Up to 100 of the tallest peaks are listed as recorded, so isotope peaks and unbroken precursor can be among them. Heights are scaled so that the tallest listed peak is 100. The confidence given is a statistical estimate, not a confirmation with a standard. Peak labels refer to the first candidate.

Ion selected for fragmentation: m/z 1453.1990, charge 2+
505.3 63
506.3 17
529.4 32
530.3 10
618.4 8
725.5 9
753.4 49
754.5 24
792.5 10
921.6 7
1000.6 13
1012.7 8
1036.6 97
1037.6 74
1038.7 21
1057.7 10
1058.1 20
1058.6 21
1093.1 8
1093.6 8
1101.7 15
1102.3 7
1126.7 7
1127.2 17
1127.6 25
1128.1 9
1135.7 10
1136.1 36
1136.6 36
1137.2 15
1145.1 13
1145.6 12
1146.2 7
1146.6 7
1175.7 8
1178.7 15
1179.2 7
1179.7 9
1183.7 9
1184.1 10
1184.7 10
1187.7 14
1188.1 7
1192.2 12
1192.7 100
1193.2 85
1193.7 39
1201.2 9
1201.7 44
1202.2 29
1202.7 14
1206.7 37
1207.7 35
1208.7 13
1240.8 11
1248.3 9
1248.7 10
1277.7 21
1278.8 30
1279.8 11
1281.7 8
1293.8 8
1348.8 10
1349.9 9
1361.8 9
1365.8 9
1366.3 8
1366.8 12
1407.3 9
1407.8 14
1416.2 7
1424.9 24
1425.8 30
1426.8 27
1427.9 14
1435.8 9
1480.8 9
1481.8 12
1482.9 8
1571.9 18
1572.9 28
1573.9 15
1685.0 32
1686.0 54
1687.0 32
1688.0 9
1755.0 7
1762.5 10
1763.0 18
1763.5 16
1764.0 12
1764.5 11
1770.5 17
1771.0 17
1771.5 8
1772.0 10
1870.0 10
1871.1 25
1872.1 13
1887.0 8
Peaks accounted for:
505.3  y6
506.3  y6 isotope
529.4  b3
530.3  b3 isotope
618.4  y7
725.5  a5
753.4  b5
754.5  b5 isotope
792.5  y9
921.6  b7
1036.6  b8
1037.6  b8 isotope
1093.6  b9
1145.6  y23++
1178.7  a10
1206.7  b10
1207.7  b10 isotope
1277.7  b11
1424.9  b12
1481.8  y15
1482.9  y15 isotope
1571.9  b13
1685.0  b14
1755.0  b15-NH3
1870.0  y19
Assignment: (+229.16)-SPDSHPADGIAFFISNIDSSIPSGSTG, near certain, 99%
Modified residues: a TMT 6/10/11-plex tag on the N-terminus | Elemental formula: C124[13C]4H194N31[15N]O45 | Share of listed intensity explained: 33% | Cleavages seen: 14 of 26 | Neutral mass: 2904.383 Da | Peptide ends: one end was not made by the enzyme

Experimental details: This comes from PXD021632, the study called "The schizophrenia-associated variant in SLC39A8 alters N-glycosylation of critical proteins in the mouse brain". The study asks whether the schizophrenia-associated A391T variant of the manganese transporter SLC39A8 changes protein N-glycosylation in the brain, using homozygous knock-in mice compared with wild type. Cortex N-glycopeptides from several mice were enriched, TMT-labelled, pooled and fractionated by high-pH reversed phase. These runs are fractions of one multiplexed pool. Peptides were generated by digestion with trypsin. Mass spectrometer Orbitrap Fusion Lumos, fragmentation CID. Low-resolution MS/MS; allow 0.5 m/z on fragment masses.